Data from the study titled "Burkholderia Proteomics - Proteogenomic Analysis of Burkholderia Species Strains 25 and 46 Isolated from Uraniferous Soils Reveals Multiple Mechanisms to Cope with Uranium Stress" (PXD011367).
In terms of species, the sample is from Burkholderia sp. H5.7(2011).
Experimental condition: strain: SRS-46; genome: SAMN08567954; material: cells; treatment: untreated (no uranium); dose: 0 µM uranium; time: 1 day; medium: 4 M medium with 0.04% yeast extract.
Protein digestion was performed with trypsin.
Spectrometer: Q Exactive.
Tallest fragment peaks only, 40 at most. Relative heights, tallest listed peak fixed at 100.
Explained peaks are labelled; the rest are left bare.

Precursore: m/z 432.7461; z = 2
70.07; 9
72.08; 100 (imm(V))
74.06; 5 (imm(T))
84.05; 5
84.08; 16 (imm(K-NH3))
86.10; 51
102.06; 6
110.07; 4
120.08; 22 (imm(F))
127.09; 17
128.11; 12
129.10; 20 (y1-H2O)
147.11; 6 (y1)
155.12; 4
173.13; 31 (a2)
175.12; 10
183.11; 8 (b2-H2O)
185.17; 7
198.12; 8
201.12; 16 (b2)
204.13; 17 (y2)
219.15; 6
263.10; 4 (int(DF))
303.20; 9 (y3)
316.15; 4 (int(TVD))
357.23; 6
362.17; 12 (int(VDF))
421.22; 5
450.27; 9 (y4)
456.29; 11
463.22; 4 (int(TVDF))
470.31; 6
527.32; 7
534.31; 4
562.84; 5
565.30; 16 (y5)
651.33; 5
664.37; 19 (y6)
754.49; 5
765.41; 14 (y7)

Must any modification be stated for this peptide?
No modifications to list.

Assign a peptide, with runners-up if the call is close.
VTVDFVGK (confidence 0.99)

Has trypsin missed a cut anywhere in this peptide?
None present.

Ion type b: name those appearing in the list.
b2.

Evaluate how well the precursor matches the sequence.
Referenced to the computed m/z of 432.7449, the error is +2.7 ppm.